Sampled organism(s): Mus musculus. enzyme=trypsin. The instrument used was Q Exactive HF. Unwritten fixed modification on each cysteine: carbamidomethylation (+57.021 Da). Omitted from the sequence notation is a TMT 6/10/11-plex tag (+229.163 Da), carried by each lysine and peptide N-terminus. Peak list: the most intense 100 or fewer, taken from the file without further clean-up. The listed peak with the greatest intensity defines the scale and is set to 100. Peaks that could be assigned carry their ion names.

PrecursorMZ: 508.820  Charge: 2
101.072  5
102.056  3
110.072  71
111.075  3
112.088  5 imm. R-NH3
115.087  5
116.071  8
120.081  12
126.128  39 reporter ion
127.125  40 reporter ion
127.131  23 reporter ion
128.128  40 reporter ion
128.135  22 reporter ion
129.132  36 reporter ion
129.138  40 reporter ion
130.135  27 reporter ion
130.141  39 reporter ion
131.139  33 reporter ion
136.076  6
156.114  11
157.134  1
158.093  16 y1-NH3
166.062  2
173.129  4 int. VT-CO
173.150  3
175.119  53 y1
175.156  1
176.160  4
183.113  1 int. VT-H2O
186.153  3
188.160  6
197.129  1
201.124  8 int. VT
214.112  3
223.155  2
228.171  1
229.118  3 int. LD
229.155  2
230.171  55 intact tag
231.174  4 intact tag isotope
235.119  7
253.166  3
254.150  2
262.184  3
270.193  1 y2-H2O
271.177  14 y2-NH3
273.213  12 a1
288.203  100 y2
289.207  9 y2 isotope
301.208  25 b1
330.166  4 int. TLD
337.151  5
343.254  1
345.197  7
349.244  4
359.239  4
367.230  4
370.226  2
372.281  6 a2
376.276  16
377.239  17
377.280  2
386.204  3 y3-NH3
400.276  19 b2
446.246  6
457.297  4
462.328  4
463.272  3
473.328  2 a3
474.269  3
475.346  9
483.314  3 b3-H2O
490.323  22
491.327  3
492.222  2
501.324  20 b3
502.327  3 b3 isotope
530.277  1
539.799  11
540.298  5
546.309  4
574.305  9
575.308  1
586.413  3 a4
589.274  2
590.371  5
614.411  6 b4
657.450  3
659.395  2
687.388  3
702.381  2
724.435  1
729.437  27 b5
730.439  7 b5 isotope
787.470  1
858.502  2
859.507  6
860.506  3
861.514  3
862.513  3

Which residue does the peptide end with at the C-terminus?
Arginine (R).

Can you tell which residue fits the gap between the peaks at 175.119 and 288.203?
The difference is 113.084, which corresponds to leucine or isoleucine (L/I), residue mass 113.084.

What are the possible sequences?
{"AVTLDLR": "98%"}
Probably co-isolated: DTQLHLDDALR (3+, m/z 509.28): 359.24 y3, 446.25 b2, 474.27 y4, 574.31 b3, 687.39 b4, 702.38 y6